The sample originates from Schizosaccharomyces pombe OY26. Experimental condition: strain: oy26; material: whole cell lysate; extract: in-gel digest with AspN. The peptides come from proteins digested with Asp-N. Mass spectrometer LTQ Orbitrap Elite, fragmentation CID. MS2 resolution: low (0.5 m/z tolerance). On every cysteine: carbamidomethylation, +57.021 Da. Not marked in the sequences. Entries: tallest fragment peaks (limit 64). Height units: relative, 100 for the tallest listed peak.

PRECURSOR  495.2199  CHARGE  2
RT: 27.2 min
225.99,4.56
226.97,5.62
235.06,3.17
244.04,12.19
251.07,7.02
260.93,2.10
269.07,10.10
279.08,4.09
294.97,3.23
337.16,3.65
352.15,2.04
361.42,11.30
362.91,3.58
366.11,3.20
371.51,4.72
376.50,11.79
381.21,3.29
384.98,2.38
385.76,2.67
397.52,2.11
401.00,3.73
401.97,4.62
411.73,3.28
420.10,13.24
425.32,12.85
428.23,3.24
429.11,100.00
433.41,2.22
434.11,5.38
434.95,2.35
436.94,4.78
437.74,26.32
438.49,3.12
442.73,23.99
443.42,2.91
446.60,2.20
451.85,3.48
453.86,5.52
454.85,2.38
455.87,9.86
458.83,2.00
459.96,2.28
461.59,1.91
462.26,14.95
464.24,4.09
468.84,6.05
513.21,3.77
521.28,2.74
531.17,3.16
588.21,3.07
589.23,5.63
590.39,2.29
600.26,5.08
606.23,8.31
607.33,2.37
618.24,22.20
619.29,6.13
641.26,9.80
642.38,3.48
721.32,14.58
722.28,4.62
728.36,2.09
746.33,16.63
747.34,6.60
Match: DQKPHDYS
Conf.: near certain
Alternative assignments: none found
Modified residues: none | Molecular formula: C42H60N12O16 | Theoretical neutral mass: 988.4250 Da | Precursor mass error: +0.2 ppm | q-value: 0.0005 | Protein match: Chorismate synthase (SPCC1223.14, O74413) | Taxon: Schizosaccharomyces pombe | Observed mass: 988.425 Da | Order taken from the database: P4-H5
Labelled peaks: 269.07 (y2), 618.24 (y5), 746.33 (y6), 437.74 (y7^2), 244.04 (b2), 606.23 (b5), 721.32 (b6), 442.73 (b7^2), 251.07 (y2-18), 366.11 (y3-18), 600.26 (y5-18), 728.36 (y6-18), 429.11 (y7-18^2), 226.97 (b2-17), 588.21 (b5-18), 589.23 (b5-17), 590.39 (b5-17+i), 607.33 (b5+i), 619.29 (y5+i), 722.28 (b6+i), 747.34 (y6+i)